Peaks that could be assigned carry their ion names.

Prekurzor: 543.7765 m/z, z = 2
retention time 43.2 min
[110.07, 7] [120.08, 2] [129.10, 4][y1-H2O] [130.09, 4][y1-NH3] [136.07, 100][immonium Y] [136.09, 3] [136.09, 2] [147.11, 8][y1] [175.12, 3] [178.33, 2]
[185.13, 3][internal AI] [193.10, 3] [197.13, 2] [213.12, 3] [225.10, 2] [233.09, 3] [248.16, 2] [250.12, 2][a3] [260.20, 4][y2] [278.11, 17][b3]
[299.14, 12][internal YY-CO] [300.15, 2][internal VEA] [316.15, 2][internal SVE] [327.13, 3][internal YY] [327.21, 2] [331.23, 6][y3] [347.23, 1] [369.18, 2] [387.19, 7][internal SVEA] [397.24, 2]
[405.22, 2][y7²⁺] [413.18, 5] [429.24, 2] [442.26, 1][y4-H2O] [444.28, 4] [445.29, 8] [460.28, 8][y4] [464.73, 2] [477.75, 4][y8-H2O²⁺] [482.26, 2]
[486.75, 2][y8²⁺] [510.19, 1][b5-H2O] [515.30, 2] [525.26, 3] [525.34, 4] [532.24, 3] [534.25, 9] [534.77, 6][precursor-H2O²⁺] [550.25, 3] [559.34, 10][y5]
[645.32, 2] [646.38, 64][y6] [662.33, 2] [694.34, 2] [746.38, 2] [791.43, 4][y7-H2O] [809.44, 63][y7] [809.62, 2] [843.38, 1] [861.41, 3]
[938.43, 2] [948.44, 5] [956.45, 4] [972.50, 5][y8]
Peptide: GGYYSVEAIK [99%]
PTMs: none
Chemical formula: C50H75N11O16
Calculated monoisotopic mass: 1085.5393 Da
Intensity explained: 76%
Cleavages seen: 8 of 9
Observed mass: 1085.538 Da
Stretches of unproven order: none

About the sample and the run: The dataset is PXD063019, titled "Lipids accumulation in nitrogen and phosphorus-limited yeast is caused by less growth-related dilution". Species in the dataset: Yarrowia lipolytica and Rhodotorula toruloides. Experimental condition: strain: IFO0880; material: cells; method: label-free data-dependent acquisition, Orbitrap Fusion Lumos. Protein digestion was performed with trypsin. The technique used to fragment the peptides was HCD.